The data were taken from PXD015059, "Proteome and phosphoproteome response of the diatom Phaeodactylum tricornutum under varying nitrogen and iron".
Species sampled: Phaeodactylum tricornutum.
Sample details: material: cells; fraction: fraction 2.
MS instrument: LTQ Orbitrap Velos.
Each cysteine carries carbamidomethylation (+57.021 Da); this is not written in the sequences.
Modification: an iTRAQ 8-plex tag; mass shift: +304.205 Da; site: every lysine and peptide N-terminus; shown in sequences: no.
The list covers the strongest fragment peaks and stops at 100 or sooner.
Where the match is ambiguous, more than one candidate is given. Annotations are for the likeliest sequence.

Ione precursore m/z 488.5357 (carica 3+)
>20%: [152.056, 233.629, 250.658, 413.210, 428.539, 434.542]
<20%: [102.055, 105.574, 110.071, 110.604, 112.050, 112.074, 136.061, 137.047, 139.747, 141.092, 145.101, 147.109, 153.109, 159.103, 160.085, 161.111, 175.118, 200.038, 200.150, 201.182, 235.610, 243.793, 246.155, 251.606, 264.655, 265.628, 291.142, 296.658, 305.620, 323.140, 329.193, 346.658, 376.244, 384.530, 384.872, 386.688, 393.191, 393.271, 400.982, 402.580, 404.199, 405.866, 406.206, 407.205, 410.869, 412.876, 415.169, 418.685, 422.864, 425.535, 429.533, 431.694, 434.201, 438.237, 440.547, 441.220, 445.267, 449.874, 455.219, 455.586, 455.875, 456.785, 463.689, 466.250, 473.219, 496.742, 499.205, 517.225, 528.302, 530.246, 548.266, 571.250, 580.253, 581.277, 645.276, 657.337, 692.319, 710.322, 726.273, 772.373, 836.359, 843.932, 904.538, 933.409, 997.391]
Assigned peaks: 175.12 y1 +R, 246.16 y2 +A, 393.19 y3 +M[Oxidation], 530.25 y4 +H, 265.63 y4^2+, 645.28 y5 +D, 323.14 y5^2+, 376.24 b1 +A, 329.19 y3-CH4SO, 466.25 y4-CH4SO, 233.63 y4-CH4SO^2+, 581.28 y5-CH4SO, 291.14 y5-CH4SO^2+, 710.32 y6-CH4SO, 445.27 b2-H3PO4, 455.88 precursor-H3PO4^3+, 102.06 immonium E, 110.07 immonium H
Best match: AS[Phospho]M[Oxidation]EDHM[Oxidation]AR
Conf.: 0.99
Modifications: phosphorylation on S2, oxidation on M3 and oxidation on M7
Monoisotopic mass: 1462.5889 Da
Matched intensity: 28%
Backbone bonds with an ion: 6 of 8
Residues whose order the peaks leave open: S2-E4